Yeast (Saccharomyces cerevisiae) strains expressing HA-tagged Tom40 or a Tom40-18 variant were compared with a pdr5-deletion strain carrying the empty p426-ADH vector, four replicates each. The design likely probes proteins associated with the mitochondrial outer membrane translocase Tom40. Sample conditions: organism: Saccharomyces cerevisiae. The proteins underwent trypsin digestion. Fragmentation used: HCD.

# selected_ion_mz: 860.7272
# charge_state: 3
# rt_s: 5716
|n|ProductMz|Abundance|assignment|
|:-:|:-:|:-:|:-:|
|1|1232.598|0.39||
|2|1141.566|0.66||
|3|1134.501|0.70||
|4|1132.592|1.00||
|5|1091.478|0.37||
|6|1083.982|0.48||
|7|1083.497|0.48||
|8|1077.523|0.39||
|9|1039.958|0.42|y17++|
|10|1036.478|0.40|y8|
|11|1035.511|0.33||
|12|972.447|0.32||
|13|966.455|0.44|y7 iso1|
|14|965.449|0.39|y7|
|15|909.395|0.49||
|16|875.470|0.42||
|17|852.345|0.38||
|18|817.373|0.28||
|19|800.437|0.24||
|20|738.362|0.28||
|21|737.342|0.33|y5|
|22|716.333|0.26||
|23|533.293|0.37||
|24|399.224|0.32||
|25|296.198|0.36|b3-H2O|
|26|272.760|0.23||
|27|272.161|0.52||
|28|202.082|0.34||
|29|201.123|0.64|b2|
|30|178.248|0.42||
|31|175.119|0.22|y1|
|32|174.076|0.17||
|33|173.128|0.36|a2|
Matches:
#1 LSITSFDQDVDDAHAIDQM[Oxidation]TWR, 0.90
Mods: oxidation on M19
Molecular formula: C110H166N30O40S
Calculated mass: 2579.1598 Da
Share of listed intensity explained: 27%
Backbone bonds with an ion: 6 of 21
Observed mass: 2579.160 Da
Residues whose order the peaks leave open: L1-S2, I3-S5, F6-H14, I16-D17, Q18-W21